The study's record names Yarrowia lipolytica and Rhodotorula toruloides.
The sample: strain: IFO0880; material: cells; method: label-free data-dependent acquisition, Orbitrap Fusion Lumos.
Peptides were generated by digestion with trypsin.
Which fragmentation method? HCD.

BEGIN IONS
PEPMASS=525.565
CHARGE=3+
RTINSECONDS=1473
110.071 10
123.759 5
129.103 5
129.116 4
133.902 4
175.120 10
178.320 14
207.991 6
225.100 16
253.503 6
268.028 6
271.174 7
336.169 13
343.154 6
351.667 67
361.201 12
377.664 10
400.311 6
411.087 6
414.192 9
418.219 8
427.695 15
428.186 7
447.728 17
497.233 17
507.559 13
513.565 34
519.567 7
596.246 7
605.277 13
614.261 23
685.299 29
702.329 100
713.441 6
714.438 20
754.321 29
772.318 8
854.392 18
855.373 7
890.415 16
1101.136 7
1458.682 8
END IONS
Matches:
1) SHASSSGASTPDEWR [99%]
Modifications: none
Chemical formula: C64H95N21O26
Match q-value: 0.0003
Order not fixed by the main ion series: S1-H2, A3-G7, D12-E13
Interpreted peaks:
m/z 110.071: imm H
m/z 129.116: imm R
m/z 175.120: y1+
m/z 225.100: b2+
m/z 343.154: b8++
m/z 351.667: y5++
m/z 361.201: y2+
m/z 377.664: b9-H2O++
m/z 428.186: b10-H2O++
m/z 519.567: prec-H2O+++
m/z 596.246: b7-H2O+
m/z 605.277: y4+
m/z 614.261: b7+
m/z 685.299: b8+
m/z 702.329: y5+
m/z 754.321: b9-H2O+
m/z 772.318: b9+
m/z 855.373: b10-H2O+
m/z 890.415: y7+